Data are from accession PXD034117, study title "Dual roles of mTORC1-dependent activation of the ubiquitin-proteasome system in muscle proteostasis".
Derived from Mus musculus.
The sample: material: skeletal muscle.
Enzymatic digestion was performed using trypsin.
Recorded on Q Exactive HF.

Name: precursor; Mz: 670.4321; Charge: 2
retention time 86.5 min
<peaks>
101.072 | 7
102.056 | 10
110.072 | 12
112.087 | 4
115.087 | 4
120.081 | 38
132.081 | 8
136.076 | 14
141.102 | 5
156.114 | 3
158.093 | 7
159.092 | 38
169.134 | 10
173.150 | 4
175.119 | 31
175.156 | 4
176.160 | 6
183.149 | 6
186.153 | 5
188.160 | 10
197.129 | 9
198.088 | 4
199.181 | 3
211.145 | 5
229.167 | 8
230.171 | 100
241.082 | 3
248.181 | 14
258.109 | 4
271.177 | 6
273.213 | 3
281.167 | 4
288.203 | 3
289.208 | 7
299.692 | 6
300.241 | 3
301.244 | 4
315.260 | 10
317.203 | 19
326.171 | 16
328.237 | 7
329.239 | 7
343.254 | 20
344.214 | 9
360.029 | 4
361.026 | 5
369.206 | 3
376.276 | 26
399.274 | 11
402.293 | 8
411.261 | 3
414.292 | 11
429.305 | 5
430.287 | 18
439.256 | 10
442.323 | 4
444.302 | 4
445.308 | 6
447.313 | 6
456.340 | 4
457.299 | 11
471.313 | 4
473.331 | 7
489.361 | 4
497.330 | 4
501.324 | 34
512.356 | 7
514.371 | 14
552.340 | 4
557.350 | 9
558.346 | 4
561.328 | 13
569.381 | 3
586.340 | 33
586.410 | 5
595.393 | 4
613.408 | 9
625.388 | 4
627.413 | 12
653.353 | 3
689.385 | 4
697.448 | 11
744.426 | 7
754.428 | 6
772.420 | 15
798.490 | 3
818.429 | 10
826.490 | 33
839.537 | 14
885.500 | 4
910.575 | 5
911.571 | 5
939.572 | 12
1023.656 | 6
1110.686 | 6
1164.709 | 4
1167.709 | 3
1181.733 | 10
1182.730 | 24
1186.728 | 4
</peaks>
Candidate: [+229.1629]-SLAPVELLLR, 0.99
PTMs: a TMT 6/10/11-plex tag on the N-terminus
Molecular formula: C59[13C]4H111N14[15N]O16
Matched intensity: 39%
Backbone bonds with an ion: 8 of 9
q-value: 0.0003
Annotation: immonium E (102.056) | immonium R-NH3 (112.087) | y1-NH3+ (158.093) | y1+ (175.119) | intact tag (230.171) | y2-NH3+ (271.177) | y2+ (288.203) | a1+ (289.208) | b1+ (317.203) | internal PVE (326.171) | a2+ (402.293) | b2+ (430.287) | internal PVEL (439.256) | a3+ (473.331) | b3+ (501.324) | y4+ (514.371) | internal PVELL (552.340) | b5+ (697.448) | a6+ (798.490) | b6+ (826.490) | y7+ (839.537) | y8+ (910.575) | y8+ isotope (911.571) | b7+ (939.572) | y9+ (1023.656)